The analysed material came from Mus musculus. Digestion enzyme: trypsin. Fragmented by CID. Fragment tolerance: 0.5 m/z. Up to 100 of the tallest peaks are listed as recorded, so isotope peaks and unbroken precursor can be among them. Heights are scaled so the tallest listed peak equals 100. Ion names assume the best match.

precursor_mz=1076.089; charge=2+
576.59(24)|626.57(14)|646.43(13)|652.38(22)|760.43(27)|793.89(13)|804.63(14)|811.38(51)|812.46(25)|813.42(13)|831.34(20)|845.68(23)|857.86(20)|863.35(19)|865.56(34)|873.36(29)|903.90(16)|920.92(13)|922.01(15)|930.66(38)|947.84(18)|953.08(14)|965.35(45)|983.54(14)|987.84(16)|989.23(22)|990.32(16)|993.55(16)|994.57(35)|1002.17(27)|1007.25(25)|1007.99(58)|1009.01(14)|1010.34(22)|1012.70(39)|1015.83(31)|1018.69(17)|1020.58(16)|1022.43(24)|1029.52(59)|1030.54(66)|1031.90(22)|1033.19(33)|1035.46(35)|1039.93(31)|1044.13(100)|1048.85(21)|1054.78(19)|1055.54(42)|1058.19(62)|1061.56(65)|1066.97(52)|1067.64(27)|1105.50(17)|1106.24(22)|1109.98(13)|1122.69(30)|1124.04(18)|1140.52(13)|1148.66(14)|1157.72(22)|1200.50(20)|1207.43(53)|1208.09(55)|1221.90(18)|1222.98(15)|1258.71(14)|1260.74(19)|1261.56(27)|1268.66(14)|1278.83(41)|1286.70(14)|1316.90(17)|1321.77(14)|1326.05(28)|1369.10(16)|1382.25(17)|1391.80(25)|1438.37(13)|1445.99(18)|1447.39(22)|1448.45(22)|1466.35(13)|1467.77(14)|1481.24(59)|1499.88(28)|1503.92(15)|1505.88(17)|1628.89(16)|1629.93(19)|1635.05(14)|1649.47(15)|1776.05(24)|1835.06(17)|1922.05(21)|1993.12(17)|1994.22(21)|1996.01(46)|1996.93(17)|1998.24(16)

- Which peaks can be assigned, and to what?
  652.38 (y3 +EFK[+229.1629]); 865.56 (y5 +NV); 994.57 (y6 +E); 1122.69 (y7 +Q); 1221.90 (y8 +V); 1278.83 (y9 +G); 1391.80 (y10 +L); 1505.88 (y11 +N); 1635.05 (y12 +E); 1835.06 (y14 +LS); 646.43 (b4); 760.43 (b5 +N); 873.36 (b6 +L); 930.66 (b7 +G); 1029.52 (b8 +V); 1157.72 (b9 +Q); 1286.70 (b10 +E); 1499.88 (b12 +NV); 1628.89 (b13 +E); 1776.05 (b14 +F); 1260.74 (y9-H2O); 1268.66 (b10-H2O); 845.68 (a6); 1066.97 (precursor-H2O(2+)); 1222.98 (y8 iso1); 1629.93 (b13 iso1)

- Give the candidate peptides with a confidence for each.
  [+229.1629]-SLSENLGVQENVEFK[+229.1629]
ID confidence: 99%

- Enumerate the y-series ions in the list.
  y3, y5, y6, y7, y8, y9, y10, y11, y12 and y14.

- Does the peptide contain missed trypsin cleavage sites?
  The peptide contains none.